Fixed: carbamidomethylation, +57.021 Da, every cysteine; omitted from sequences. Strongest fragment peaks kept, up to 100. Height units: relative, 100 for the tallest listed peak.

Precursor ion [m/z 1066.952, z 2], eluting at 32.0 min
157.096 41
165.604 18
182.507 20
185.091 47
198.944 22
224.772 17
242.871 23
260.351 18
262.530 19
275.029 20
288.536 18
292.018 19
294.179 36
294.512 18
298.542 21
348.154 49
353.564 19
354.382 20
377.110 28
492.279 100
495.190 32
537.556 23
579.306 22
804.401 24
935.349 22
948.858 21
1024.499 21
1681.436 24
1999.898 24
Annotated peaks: 294.179 (y2) | 492.279 (y4) | 579.306 (y5) | 185.091 (b2) | 348.154 (b3) | 495.190 (b4) | 157.096 (a2) | 377.110 (M[+15.9949]ND internal)
Best candidate: [+26.0157]-SAYM[+15.9949]NDLNNGTDDTSPTFK (prob. 40%); alternatively anything else (prob. 60%)
Measured neutral mass: 2131.889 Da

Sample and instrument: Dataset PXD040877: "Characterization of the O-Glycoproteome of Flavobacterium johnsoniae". Sample: Flavobacterium johnsoniae UW101. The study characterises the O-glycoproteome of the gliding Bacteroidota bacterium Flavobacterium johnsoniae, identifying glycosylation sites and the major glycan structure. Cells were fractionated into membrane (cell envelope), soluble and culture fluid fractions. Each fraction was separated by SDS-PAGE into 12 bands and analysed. Sample details: strain: UW101; material: soluble fraction; extract: SDS-PAGE gel bands, trypsin digest. The proteins had been digested by trypsin. Spectra from Orbitrap Fusion Lumos.